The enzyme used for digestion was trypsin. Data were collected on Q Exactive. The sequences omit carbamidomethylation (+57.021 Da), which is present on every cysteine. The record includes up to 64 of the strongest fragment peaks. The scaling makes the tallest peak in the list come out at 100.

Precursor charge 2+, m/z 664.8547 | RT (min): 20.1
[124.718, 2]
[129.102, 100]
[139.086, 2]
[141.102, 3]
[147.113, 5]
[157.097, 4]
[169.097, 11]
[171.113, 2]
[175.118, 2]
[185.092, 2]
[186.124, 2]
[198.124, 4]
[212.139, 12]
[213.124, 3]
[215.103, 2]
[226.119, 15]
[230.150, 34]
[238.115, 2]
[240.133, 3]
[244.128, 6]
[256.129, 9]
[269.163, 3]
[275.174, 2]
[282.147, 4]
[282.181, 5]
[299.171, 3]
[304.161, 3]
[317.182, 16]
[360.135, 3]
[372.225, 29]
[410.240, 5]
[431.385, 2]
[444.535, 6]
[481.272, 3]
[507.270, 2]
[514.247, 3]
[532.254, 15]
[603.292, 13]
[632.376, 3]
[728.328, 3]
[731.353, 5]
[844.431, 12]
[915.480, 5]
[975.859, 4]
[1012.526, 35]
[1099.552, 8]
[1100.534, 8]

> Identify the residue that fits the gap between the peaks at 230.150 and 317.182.
The step is 87.032; serine (S) has residue mass 87.032 and matches it.

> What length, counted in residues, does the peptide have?
The peptide has 12 residues.

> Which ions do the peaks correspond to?
y1-H2O (129.102), internal-PA-CO (141.102), y1 (147.113), internal-SP-CO (157.097), internal-PA (169.097), internal-SP (185.092), internal-PQ-CO (198.124), b2-H2O (212.139), b2-NH3 (213.124), internal-PQ (226.119), b2 (230.150), internal-SPA (256.129), y2 (275.174), internal-PAL (282.181), b3-H2O (299.171), b3 (317.182), internal-QAC (360.135), y3 (372.225), internal-PALQ (410.240), y4-H2O (514.247), y4 (532.254), y5 (603.292), y6 (731.353), y7 (844.431), y8 (915.480), y9 (1012.526), y10 (1099.552)

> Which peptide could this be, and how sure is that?
1) TKSPALQACPQK | 99%

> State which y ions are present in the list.
y1, y2, y3, y4, y5, y6, y7, y8, y9 and y10.

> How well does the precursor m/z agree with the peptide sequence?
The m/z should be 664.8532 in theory, so the error is +2.3 ppm.

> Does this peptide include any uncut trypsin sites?
1 missed, following K2.